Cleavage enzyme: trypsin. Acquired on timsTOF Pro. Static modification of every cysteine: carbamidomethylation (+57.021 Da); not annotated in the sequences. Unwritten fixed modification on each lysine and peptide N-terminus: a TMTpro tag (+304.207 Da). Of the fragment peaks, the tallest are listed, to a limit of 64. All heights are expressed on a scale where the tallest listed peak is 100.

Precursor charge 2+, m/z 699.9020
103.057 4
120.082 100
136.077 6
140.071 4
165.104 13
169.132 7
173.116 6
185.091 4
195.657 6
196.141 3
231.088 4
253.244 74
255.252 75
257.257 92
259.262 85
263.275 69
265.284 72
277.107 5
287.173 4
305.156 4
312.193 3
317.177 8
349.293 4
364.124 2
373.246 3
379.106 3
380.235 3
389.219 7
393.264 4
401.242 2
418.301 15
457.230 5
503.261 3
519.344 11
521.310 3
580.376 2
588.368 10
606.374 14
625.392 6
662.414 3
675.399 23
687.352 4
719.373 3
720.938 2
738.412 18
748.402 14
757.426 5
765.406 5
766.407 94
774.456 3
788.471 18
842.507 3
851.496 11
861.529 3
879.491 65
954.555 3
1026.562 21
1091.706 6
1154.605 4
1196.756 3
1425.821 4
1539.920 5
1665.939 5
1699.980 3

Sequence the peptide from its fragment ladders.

At charge 2+, a precursor m/z of 699.9020 gives a neutral mass of 1397.789 Da.

b ions read from the N-terminal end; the starting point is a proton (1.007):
b1 418.301: +417.294 = L/I with the terminal +304.21
b2 519.344: +101.043 = T
b3 606.374: +87.030 = S
b4 766.407: +160.033 = C(+57.02)
b5 879.491: +113.084 = L/I
b6 1026.562: +147.071 = F
b7 1154.605: +128.043 = Q
From the last b ion up to MH+ less water: 226.18 = a gap consistent with L/I + L/I

These steps get as far as LTSCLFQ<226.18>, leaving the gaps open. Leu and Ile weigh the same, so both are written L.

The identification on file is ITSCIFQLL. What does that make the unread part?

226.18 = LL (calculated 226.168)
Its calculated mass is 1397.791 Da, and the precursor gives 1397.789.

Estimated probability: 99%
Marked peaks: imm F = 120.082 | b4 = 766.407 | b5 = 879.491 | b6 = 1026.562 | a4 = 738.412 | b1 = 418.301 | b3 = 606.374 | b4-H2O = 748.402 | a5 = 851.496 | b2 = 519.344 | b3-H2O = 588.368 | int. IFQ = 389.219 | b7 = 1154.605 | y3 = 373.246